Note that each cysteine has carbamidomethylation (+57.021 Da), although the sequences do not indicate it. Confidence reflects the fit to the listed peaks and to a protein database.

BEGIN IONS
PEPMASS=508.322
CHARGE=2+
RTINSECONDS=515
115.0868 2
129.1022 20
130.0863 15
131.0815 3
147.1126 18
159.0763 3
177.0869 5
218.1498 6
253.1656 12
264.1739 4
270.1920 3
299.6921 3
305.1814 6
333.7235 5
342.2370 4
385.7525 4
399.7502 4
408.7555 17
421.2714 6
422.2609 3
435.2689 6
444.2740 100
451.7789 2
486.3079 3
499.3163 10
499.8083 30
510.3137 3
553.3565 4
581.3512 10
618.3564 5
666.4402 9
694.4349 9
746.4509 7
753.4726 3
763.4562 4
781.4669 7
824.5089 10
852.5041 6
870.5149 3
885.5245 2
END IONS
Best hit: IRTRAISAK
P(correct): 99%
Formula: C43H82N16O12
Monoisotopic mass: 1014.6298 Da
Matched intensity: 50%
Source protein: ATP-dependent RNA helicase A (Dhx9, O70133)
Species: Mus musculus
Precursor neutral mass: 1014.629 Da
Residues whose order the peaks leave open: T3-R4
Annotation:
- 499.81: parent-NH3++
- 129.10: y1-H2O+
- 147.11: y1+
- 130.09: y1-NH3+
- 253.17: b2-NH3+
- 581.35: b5-NH3+
- 499.32: parent-H2O++
- 694.43: b6-NH3+
- 781.47: b7-NH3+
- 746.45: y7+
- 218.15: y2+
- 852.50: b8-NH3+
- 435.27: b8++
- 305.18: y3+
- 264.17: b4++
- 399.75: b7++
- 510.31: b4-NH3+
- 270.19: b2+
- 131.08: internal SA-CO
- 299.69: b5++
- 159.08: internal SA
- 451.78: y8++
- 885.52: y8-NH3+

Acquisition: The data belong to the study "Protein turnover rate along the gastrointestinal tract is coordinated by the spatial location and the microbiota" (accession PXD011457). The sample material stems from Mus musculus. Conditions of this sample: fraction: SAX fraction pH 11. Proteins were digested with trypsin. Fragmentation by HCD.